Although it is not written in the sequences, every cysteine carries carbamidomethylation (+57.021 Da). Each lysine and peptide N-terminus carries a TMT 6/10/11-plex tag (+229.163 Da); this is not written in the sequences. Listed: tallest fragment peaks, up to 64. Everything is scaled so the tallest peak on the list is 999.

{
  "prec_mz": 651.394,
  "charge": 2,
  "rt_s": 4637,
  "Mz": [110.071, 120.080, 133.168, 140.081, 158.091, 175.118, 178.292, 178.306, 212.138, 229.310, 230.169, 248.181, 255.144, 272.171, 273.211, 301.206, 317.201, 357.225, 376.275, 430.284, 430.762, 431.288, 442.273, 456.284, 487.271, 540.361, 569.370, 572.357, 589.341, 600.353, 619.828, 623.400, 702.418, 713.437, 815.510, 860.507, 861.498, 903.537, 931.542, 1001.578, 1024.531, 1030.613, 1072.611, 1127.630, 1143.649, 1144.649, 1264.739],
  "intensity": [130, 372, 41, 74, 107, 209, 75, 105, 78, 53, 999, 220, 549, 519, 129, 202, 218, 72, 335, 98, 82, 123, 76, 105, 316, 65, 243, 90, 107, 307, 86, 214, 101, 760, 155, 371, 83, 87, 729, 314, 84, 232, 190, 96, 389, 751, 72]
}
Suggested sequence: AGELLFAVPR - 99%
Intensity explained: 61%
Cleavages seen: 8 of 9
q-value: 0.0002
From protein: N-lysine methyltransferase SETD6 (Setd6, Q9CWY3)
Residues: 85-94
Taxon: Mus musculus
Observed mass: 1300.773 Da
Order not fixed by the main ion series: G2-E3
Matched peaks:
230.169	cleaved tag
713.437	b(5)+
931.542	b(7)+
255.144	y(2)-NH3+
272.171	y(2)+
120.080	F immonium
860.507	b(6)+
487.271	b(3)+
1001.578	y(9)+
600.353	b(4)+
1030.613	b(8)+
175.118	y(1)+
301.206	b(1)+
815.510	y(7)+
273.211	a(1)+
589.341	y(5)+
158.091	y(1)-NH3+
702.418	y(6)+
572.357	a(4)+
442.273	y(4)+

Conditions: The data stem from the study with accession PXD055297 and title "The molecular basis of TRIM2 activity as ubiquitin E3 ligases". The study's record names Homo sapiens and Mus musculus. Experimental condition: method: TMT isobaric labelling, high pH reversed-phase fractionation, nanoLC-MS/MS DDA; fraction: fraction 3. The digestion used trypsin. Dissociation method: HCD.